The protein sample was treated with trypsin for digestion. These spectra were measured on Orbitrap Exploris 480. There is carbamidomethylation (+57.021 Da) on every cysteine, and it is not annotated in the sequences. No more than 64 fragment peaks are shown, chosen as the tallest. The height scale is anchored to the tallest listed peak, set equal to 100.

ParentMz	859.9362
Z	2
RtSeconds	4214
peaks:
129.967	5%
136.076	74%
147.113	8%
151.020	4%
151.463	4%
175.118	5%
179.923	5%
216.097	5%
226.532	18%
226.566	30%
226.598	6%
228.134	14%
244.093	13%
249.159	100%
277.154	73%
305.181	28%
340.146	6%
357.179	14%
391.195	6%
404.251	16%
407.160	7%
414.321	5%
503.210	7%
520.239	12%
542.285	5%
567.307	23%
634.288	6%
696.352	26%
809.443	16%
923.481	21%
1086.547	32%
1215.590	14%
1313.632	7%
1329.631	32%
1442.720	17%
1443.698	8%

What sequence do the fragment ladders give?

The precursor at m/z 859.9362 with charge 2+ has a neutral mass of 1717.858 Da.

The y series is read from the C-terminus and starts from water plus a proton (19.018):
y1 147.113: +128.095 = K
y3 305.181: +158.068 = a gap consistent with A + S, or G + T
y4 404.251: +99.070 = V
y5 567.307: +163.056 = Y
y6 696.352: +129.045 = E
y7 809.443: +113.091 = L/I
y8 923.481: +114.038 = N
y9 1086.547: +163.066 = Y
y10 1215.590: +129.043 = E
y11 1329.631: +114.041 = N
y12 1442.720: +113.089 = L/I
From the final y ion to the full peptide (MH+): 276.15 = a gap consistent with L/I + Y

Partial sequence: (276.15 Da)LNEYNLEYV(158.068 Da)K. Mass does not tell L from I, so L stands for either.

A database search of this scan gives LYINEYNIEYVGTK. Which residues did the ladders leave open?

The gap of 276.15 is LY, calculated 276.147.
The gap of 158.068 is GT, calculated 158.069.
Its calculated mass is 1717.856 Da, and the precursor gives 1717.858.

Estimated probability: 99%
Matched peaks: 136.08 -> imm(Y); 147.11 -> y1; 216.10 -> NE-CO internal; 228.13 -> IN internal; 244.09 -> NE internal; 249.16 -> a2; 277.15 -> b2; 305.18 -> y3; 357.18 -> INE internal; 391.20 -> YIN internal; 404.25 -> y4; 520.24 -> YINE internal; 567.31 -> y5; 696.35 -> y6; 809.44 -> y7; 923.48 -> y8; 1086.55 -> y9; 1215.59 -> y10; 1329.63 -> y11; 1442.72 -> y12